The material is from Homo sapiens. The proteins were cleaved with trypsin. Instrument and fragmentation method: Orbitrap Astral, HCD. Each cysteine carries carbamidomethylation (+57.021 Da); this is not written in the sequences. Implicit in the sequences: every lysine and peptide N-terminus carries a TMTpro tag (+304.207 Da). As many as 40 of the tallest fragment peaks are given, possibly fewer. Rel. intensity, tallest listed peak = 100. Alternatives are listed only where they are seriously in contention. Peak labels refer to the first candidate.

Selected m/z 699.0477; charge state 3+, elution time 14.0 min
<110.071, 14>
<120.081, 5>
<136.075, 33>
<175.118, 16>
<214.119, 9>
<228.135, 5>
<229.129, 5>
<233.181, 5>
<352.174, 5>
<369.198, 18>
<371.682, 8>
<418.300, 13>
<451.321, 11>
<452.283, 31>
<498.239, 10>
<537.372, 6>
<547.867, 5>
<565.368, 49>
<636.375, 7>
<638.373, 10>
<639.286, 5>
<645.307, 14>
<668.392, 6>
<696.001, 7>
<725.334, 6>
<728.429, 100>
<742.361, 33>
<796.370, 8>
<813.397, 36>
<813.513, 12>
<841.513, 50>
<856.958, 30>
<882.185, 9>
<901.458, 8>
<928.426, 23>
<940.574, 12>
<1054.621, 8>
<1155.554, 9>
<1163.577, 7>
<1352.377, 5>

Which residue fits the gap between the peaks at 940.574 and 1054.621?
It works out to 114.047, which fits asparagine (N) (residue mass 114.043).

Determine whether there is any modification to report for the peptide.
No modification to report.

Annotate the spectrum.
175.118 y1 | 369.198 y3 | 498.239 y4 | 645.307 y5 | 742.361 y6 | 371.682 y6++ | 813.397 y7 | 928.426 y8 | 1155.554 y10 | 452.283 b1 | 565.368 b2 | 728.429 b3 | 841.513 b4 | 940.574 b5 | 1054.621 b6 | 352.174 y3-NH3 | 725.334 y6-NH3 | 796.370 y7-NH3 | 537.372 a2 | 813.513 a4 | 214.119 int. VN | 228.135 int. NL | 110.071 immonium H | 120.081 immonium F | 136.075 immonium Y

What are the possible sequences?
FLYIVNLDAPFEGHR [99%]